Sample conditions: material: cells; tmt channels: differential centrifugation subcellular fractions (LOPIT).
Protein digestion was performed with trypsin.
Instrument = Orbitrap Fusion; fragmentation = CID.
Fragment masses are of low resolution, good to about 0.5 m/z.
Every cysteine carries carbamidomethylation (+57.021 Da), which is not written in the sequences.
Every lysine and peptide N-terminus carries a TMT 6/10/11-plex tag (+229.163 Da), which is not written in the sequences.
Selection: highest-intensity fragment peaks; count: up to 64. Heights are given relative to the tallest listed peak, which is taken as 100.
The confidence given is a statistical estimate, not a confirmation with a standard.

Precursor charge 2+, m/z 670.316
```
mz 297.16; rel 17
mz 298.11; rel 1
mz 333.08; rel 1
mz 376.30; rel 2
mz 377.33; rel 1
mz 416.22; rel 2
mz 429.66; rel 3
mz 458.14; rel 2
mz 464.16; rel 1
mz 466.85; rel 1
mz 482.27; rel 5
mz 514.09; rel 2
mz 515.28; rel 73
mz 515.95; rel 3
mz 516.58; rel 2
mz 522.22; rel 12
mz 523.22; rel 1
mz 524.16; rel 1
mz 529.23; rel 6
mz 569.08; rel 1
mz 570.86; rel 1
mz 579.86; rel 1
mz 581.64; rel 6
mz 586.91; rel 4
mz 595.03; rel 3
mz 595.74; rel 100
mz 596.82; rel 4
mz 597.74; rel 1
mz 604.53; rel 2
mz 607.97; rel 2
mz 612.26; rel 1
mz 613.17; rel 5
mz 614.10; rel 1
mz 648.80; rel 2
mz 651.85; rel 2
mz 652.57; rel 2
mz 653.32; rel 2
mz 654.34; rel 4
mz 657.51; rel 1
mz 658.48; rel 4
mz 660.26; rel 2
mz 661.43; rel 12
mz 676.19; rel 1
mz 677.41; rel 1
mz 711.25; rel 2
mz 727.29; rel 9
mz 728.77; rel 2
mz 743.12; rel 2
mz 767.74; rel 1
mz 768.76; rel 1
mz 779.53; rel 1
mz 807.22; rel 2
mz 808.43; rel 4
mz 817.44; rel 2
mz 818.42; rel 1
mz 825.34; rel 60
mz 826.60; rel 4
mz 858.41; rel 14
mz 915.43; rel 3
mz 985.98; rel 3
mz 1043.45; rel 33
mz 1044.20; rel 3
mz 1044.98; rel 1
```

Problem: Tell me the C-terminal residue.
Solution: The residue is methionine (M).

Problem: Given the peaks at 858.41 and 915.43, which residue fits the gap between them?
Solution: A gap of 57.02 fits glycine (G), residue mass 57.02.

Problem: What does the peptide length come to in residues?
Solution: Length: 10 residues.

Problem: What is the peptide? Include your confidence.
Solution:
* DAVPDMGQFM	99%

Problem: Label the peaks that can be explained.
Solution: 297.16 [y2 +FM], 482.27 [y4 +GQ], 613.17 [y5 +M], 825.34 [y7 +PD], 515.28 [b3 +DAV], 727.29 [b5 +PD], 858.41 [b6 +M], 915.43 [b7 +G], 1043.45 [b8 +Q], 808.43 [y7-NH3], 661.43 [prec-H2O^2], 614.10 [y5 13C]

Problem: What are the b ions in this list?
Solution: b3, b5, b6, b7 and b8.